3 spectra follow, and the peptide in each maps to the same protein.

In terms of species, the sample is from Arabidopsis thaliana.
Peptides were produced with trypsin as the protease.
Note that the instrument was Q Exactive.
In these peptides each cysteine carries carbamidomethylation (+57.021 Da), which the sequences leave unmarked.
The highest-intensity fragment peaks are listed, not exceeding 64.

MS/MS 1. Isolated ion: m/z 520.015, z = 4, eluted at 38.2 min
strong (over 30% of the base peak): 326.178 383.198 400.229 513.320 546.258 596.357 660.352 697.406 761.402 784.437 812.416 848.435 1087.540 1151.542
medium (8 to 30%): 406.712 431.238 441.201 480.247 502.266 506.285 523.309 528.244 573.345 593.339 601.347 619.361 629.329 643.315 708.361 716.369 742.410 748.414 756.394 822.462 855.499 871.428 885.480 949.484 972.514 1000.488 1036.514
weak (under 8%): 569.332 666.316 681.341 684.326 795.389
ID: GIYPAVDPLDSTSTM(+15.99)LQPR (almost certain)
Fragment ions:
513.320,y4+
383.198,int. PAVD
848.435,y7+
784.437,y7-CH4SO+
660.352,y5+
761.402,y6+
400.229,y3+
697.406,y6-CH4SO+
596.357,y5-CH4SO+
1087.540,y10-CH4SO+
1151.542,y10+
480.247,int. PAVDP
1036.514,y9+
949.484,y8+
972.514,y9-CH4SO+
885.480,y8-CH4SO+
502.266,b5+
431.238,b4+
601.347,b6+
716.369,b7+
441.201,int. DPLD
573.345,a6+
681.341,y12++

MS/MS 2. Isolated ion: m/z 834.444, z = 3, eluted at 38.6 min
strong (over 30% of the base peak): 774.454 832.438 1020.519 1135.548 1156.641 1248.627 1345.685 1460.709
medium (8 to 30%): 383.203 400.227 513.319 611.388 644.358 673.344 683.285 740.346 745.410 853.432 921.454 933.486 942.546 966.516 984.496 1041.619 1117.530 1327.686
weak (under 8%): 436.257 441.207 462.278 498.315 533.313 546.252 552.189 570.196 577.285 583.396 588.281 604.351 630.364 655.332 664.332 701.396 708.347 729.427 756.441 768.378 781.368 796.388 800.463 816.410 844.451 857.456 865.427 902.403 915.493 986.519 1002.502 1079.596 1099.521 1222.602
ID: GLAAKGIYPAVDPLDSTSTMLQPR (almost certain)
Fragment ions:
1135.548,y10+
1345.685,y12+
1156.641,b12+
1020.519,y9+
774.454,b8+
832.438,y7+
1460.709,y13+
1248.627,y11+
933.486,y8+
942.546,b10+
1041.619,b11+
745.410,y6+
673.344,y12++
383.203,y3-NH3+
611.388,b7+
400.227,y3+
644.358,y5+
513.319,y4+
1117.530,y10-H2O+
1327.686,y12-H2O+
436.257,b9++
583.396,a7+
756.441,b8-H2O+

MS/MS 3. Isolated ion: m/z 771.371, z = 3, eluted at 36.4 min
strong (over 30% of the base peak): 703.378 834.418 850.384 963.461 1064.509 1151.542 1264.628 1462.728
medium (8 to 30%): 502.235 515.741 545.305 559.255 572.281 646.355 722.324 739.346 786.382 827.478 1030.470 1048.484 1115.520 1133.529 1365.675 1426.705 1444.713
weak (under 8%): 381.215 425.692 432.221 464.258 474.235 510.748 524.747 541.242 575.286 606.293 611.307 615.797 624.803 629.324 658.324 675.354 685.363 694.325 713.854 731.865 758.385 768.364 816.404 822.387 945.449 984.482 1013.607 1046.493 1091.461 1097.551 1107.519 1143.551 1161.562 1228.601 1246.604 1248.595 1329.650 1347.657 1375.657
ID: M(+15.99)PSAVGYQPTLSTEMGTLQER (almost certain)
Fragment ions:
1151.542,y10+
834.418,y7+
850.384,b8+
703.378,y6+
1064.509,y9+
963.461,y8+
1462.728,y13+
1264.628,y11+
722.324,b7+
1030.470,b10-H2O+
559.255,b6+
1444.713,y13-H2O+
646.355,y5+
786.382,b8-CH4SO+
1048.484,b10+
502.235,b5+
1133.529,y10-H2O+
1365.675,y12+
545.305,y4+
432.221,y3+
658.324,b7-CH4SO+
945.449,y8-H2O+
1161.562,b11+
1246.604,y11-H2O+
816.404,y7-H2O+
1046.493,y9-H2O+
731.865,y13++
685.363,y6-H2O+
694.325,a7+
629.324,y5-NH3+
1143.551,b11-H2O+
1347.657,y12-H2O+
822.387,a8+
984.482,b10-CH4SO+
575.286,int. PSAVGY
1248.595,b12+
541.242,b6-H2O+

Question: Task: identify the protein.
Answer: ATP synthase subunit beta, chloroplastic (atpB, P19366).

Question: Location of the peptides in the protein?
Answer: MPSAVGYQPTLSTEMGTLQER (292-312), GLAAKGIYPAVDPLDSTSTMLQPR (355-378), GIYPAVDPLDSTSTMLQPR (360-378).

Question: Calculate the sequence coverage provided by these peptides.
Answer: The peptides cover 45 of the 498 residues, i.e. 9%.